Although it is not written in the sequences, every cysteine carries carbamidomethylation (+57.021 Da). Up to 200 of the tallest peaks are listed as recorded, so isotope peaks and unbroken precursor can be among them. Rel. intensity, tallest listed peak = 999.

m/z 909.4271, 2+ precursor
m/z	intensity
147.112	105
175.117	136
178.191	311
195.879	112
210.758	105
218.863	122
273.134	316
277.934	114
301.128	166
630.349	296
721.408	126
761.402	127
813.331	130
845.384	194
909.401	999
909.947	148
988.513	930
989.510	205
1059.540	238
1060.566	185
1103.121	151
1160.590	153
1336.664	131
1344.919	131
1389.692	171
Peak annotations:
y(1) +K: 147.112
y(9): 988.513
y(10) +A: 1059.540
y(11) +T: 1160.590
b(2) +NW: 301.128
a(2): 273.134
y(9)+i: 989.510
Best match: NWQDNTAPMGNDTILK (0.90)
Modifications: none
Chemical formula: C77H120N22O27S
Bonds covered: 5 of 15
From protein: Aryl hydrocarbon receptor (AHR, P35869)
Organism: Homo sapiens
Precursor neutral mass: 1816.840 Da

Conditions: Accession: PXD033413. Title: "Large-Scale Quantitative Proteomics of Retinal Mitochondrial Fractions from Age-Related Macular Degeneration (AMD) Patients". organism=Homo sapiens. Recorded for this sample: material: retinal pigment epithelium, organelle-enriched fraction; clinical group: no AMD (Minnesota Grading System stage 1). Digestion: trypsin. Data were collected on Orbitrap Fusion Lumos.